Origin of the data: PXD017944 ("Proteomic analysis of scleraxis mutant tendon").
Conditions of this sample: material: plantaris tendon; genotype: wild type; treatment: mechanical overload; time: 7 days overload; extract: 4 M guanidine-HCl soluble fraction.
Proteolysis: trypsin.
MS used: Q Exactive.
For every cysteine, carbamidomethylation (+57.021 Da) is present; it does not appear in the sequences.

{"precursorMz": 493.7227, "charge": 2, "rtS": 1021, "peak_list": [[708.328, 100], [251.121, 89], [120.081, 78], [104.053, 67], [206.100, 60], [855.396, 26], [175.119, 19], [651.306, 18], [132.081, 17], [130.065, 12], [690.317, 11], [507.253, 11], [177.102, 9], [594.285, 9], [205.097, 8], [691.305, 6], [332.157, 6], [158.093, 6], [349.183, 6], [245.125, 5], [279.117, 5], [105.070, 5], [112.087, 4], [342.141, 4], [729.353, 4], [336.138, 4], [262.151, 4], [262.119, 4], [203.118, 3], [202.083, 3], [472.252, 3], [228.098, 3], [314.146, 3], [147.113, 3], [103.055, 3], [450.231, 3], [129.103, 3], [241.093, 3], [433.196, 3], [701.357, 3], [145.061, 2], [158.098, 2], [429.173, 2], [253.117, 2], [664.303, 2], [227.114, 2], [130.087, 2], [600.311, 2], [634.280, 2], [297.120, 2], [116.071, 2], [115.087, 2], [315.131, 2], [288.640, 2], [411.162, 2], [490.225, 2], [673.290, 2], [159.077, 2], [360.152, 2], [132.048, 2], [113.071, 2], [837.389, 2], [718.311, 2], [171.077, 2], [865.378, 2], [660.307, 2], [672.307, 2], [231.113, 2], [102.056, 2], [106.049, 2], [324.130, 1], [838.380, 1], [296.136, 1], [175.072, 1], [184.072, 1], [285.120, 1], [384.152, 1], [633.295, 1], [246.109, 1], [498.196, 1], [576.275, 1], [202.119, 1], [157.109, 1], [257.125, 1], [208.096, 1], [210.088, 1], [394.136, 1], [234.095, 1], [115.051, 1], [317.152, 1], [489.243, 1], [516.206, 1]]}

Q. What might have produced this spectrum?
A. {"MFGGSGTSSR": "99%"}

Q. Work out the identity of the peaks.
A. {"104.053": "immonium M", "112.087": "immonium R-NH3", "115.051": "int(GG)", "120.081": "immonium F", "145.061": "int(GS)", "157.109": "y(1)-H2O", "158.093": "y(1)-NH3", "159.077": "int(GT)", "175.072": "int(SS)", "175.119": "y(1)", "177.102": "int(FG-CO)", "184.072": "int(GGS-H2O)", "202.083": "int(GGS)", "205.097": "int(FG)", "228.098": "int(SGT-H2O)", "245.125": "y(2)-NH3", "246.109": "int(SGT)", "251.121": "a(2)", "262.119": "int(FGG)", "262.151": "y(2)", "279.117": "b(2)", "288.640": "y(6)-H2O++", "317.152": "y(7)-H2O++", "332.157": "y(3)-NH3", "336.138": "b(3)", "349.183": "y(3)", "450.231": "y(4)", "489.243": "y(5)-H2O", "490.225": "y(5)-NH3", "507.253": "y(5)", "576.275": "y(6)-H2O", "594.285": "y(6)", "633.295": "y(7)-H2O", "634.280": "y(7)-NH3", "651.306": "y(7)", "690.317": "y(8)-H2O", "691.305": "y(8)-NH3", "708.328": "y(8)", "837.389": "y(9)-H2O", "855.396": "y(9)"}

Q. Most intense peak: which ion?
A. m/z 708.328 is due to y(8), that is, the last 8 residues (GGSGTSSR), charge 1+.

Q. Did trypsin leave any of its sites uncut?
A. No missed sites.

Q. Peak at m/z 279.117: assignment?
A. The peak at m/z 279.117 is the ion b(2), which here means the first 2 residues (MF), charge 1+.